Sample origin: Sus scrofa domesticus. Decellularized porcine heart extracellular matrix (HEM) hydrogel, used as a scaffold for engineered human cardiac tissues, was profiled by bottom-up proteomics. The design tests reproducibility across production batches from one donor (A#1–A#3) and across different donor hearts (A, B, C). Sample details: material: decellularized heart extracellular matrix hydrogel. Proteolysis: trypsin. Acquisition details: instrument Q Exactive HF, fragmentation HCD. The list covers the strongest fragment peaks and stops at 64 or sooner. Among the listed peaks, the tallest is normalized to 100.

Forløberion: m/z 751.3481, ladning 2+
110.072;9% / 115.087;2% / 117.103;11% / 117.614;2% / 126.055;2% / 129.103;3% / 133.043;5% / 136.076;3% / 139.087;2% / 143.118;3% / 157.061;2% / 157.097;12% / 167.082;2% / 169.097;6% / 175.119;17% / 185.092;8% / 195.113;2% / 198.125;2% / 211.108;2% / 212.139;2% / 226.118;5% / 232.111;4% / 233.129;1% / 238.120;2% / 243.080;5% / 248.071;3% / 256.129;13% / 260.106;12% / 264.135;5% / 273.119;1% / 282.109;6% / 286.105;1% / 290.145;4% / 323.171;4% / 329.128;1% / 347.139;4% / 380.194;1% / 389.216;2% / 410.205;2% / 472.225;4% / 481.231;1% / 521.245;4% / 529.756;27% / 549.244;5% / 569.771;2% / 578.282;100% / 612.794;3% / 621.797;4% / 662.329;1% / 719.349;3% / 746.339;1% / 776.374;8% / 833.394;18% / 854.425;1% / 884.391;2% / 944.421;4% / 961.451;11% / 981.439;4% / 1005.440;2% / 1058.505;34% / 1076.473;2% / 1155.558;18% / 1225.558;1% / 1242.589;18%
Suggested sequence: VC[+57.0215]SPPQGGGLC[+57.0215]VDR (near certain, 99%)
Molecular formula: C60H100N20O21S2
Monoisotopic mass: 1500.6813 Da
Backbone bonds with an ion: 12 of 13
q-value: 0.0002
Marked peaks:
578.282 → y11++
1058.505 → y10
529.756 → y10++
833.394 → y8
1155.558 → y11
1242.589 → y12
175.119 → y1
157.097 → int SP-CO
260.106 → b2
961.451 → y9
185.092 → int SP
776.374 → y7
549.244 → y4
226.118 → int PQ
133.043 → immonium C(cam)
347.139 → b3
323.171 → int PPQ
232.111 → a2
290.145 → y2
944.421 → y9-NH3
621.797 → y12++
472.225 → y9-H2O++
521.245 → y10-NH3++
719.349 → y6
612.794 → y12-H2O++
248.071 → int C[+57.0215]S
195.113 → int PP
389.216 → y3
569.771 → y11-NH3++
410.205 → int SPPQ
167.082 → int SP-H2O
198.125 → int PQ-CO
380.194 → int PPQG
481.231 → y9++
1225.558 → y12-NH3
662.329 → y5
329.128 → b3-H2O
273.119 → y2-NH3